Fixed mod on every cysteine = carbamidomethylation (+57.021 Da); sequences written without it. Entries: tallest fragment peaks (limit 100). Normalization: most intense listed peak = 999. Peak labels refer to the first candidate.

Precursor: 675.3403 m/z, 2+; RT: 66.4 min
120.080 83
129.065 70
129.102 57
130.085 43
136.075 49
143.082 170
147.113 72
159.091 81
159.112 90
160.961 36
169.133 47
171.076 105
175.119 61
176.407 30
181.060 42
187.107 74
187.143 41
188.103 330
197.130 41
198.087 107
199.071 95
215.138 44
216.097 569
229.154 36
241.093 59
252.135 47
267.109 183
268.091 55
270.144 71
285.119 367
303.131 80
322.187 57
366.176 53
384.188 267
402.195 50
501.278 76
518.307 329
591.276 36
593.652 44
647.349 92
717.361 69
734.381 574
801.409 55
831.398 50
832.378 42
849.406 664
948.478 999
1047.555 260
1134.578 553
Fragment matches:
ion	m/z
y2	322.187
y4	518.307
y5	647.349
y6	734.381
y7	849.406
y8	948.478
y9	1047.555
y10	1134.578
b2	216.097
b3	303.131
b4	402.195
y4-NH3	501.278
y6-NH3	717.361
y7-H2O	831.398
b2-H2O	198.087
b2-NH3	199.071
b3-H2O	285.119
b4-H2O	384.188
a2	188.103
int(SV-CO)	159.112
int(SV)	187.107
immonium F	120.080
Best candidate: NTSVVDSEPVRF, almost certain
Elemental formula: C58H92N16O21
Monoisotopic mass: 1348.6623 Da
Precursor error: +2.8 ppm
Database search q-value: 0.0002
Source protein: Nexilin (NEXN, Q0ZGT2)
Species: Homo sapiens
Order not shown by the fragments: N1-T2, P9-V10, R11-F12

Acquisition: Sample: Homo sapiens. Recorded for this sample: material: L-PRF conditioned medium; extract: conditioned medium, 3 kDa ultrafiltration. The peptides result from digestion with trypsin. The peptide ions were fragmented by HCD; the mass spectrometer was LTQ Orbitrap Elite.